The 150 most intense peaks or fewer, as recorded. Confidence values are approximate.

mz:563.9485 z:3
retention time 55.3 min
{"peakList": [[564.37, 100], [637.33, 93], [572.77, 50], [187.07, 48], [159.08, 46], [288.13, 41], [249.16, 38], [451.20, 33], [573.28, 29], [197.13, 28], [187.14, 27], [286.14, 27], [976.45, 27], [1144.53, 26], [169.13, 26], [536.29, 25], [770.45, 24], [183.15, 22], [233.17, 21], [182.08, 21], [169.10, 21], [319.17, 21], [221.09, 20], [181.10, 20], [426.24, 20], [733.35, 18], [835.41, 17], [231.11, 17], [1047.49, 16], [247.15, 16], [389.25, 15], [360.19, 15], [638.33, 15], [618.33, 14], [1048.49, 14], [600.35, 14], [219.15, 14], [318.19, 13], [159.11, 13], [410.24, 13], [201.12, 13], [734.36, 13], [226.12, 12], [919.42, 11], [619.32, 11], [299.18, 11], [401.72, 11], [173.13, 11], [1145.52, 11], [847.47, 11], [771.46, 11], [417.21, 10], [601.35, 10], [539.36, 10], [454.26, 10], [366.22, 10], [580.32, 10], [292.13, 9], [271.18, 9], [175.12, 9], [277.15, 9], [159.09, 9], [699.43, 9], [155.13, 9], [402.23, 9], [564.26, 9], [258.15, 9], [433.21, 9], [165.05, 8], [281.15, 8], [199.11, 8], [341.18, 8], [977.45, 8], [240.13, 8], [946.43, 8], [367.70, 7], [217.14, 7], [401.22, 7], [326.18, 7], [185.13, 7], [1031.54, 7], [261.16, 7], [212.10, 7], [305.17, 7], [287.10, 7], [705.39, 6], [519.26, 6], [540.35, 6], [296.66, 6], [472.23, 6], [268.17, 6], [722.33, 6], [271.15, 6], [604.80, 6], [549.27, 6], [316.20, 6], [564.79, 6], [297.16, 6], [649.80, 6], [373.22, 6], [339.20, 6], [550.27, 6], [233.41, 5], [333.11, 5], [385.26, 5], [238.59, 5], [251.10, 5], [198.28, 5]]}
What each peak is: [(159.08, "a(2)+"), (159.09, "W immonium"), (187.07, "b(2)+"), (226.12, "int PAG"), (258.15, "a(3)+"), (286.14, "b(3)+"), (339.20, "int IPAG"), (389.25, "y(2)+"), (433.21, "b(4)+"), (572.77, "y(9)++"), (573.28, "y(9)++ isotope"), (618.33, "y(4)+"), (733.35, "y(5)+"), (734.36, "y(5)+ isotope"), (919.42, "y(6)+"), (976.45, "y(7)+"), (977.45, "y(7)+ isotope"), (1047.49, "y(8)+"), (1048.49, "y(8)+ isotope"), (1144.53, "y(9)+")]
Best candidate: DAVFIPAGWDNDK[+114.0429]K
How sure: 0.95
Mods: a diglycine remnant of ubiquitin on K13; Theoretical neutral mass: 1688.8158 Da; Matched intensity: 25%; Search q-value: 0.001; Protein: Cytoplasmic dynein 1 light intermediate chain 1 (DYNC1LI1, Q9Y6G9); Residues: 319-332; Species: Homo sapiens; Observed mass: 1688.824 Da

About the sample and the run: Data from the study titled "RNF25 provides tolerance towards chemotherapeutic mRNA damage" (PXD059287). Organism(s): Homo sapiens. Conditions of this sample: strain: HAP1; material: cells; dose: 5 µM; time: 4 hours; extract: diGly (ubiquitin remnant) peptide enrichment. Protease used: trypsin. Instrument and fragmentation method: Q Exactive Plus, HCD.